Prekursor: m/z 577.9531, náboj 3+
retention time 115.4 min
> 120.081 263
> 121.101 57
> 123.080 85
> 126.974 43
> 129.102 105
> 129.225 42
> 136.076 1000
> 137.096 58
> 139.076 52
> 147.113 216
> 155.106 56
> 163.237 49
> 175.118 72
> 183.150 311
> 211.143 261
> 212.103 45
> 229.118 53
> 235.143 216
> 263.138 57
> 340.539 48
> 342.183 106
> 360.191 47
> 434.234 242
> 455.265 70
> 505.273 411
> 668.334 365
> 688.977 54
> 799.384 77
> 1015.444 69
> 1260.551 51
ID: VYPIMLSEMYASATR
Assignment confidence: 99%
Modifications: none; Theoretical neutral mass: 1730.8372 Da; Share of listed intensity explained: 72%; Bonds covered: 8 of 14; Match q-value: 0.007; Order taken from the database: V1-Y2, I4-L6, S7-E8, S12-T14
Fragment assignments: y1 at 175.12; y4 at 434.23; y5 at 505.27; y6 at 668.33; y7 at 799.38; y9 at 1015.44; b2 at 263.14; b3 at 360.19; b3-H2O at 342.18; b4-H2O at 455.27; a2 at 235.14; int PI-CO at 183.15; int PI at 211.14; Imm-Y at 136.08

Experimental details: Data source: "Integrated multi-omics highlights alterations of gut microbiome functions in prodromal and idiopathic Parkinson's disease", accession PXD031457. Fecal proteins reduced (DTT), alkylated (iodoacetamide), SP3 bead clean-up, trypsin digestion, two peptide elution fractions; nanoLC on Acclaim PepMap C18 coupled via TriVersa NanoMate to Q Exactive HF, full MS 350-1550 m/z at 120,000 resolution, label-free. Recorded for this sample: organism: human gut metagenome; material: feces; clinical group: idiopathic REM sleep behaviour disorder. Cleavage enzyme: trypsin. Data acquired on Q Exactive HF.